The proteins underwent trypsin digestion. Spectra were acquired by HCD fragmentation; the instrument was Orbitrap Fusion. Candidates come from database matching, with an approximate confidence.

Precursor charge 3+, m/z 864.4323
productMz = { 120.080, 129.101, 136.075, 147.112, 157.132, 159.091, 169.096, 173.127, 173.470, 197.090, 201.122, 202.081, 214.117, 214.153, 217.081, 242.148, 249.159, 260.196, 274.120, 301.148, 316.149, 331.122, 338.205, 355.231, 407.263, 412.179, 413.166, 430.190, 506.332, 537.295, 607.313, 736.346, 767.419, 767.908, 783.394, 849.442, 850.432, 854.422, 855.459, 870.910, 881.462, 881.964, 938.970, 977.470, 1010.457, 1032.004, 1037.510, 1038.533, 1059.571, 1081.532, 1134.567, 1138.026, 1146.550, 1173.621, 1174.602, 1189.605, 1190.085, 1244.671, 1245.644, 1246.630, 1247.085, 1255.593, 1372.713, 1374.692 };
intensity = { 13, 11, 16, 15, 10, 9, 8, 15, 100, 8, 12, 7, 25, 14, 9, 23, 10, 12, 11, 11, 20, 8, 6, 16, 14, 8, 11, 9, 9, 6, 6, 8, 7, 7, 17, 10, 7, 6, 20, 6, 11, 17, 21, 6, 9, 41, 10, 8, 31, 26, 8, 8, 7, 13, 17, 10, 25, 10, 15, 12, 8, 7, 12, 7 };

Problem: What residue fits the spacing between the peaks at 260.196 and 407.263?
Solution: That is a gap of 147.067, so it matches phenylalanine (F) (residue mass 147.068).

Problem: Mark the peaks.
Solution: 120.08 -> Imm-F, 129.10 -> y1-H2O, 147.11 -> y1, 159.09 -> Imm-W, 197.09 -> b2-NH3, 214.12 -> b2, 260.20 -> y2, 301.15 -> b3, 316.15 -> int(SEV), 331.12 -> int(NSE), 407.26 -> y3, 412.18 -> b4-H2O, 413.17 -> b4-NH3, 430.19 -> b4, 506.33 -> y4, 849.44 -> y7-NH3, 881.46 -> y15²⁺, 881.96 -> y15²⁺ 13C, 938.97 -> y16²⁺, 1032.00 -> y17²⁺, 1038.53 -> y9, 1081.53 -> y18²⁺

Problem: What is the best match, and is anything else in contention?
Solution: VNSEVWDLDRPLEGDC[+57.0215]SIVFLK
Est. probability: 0.99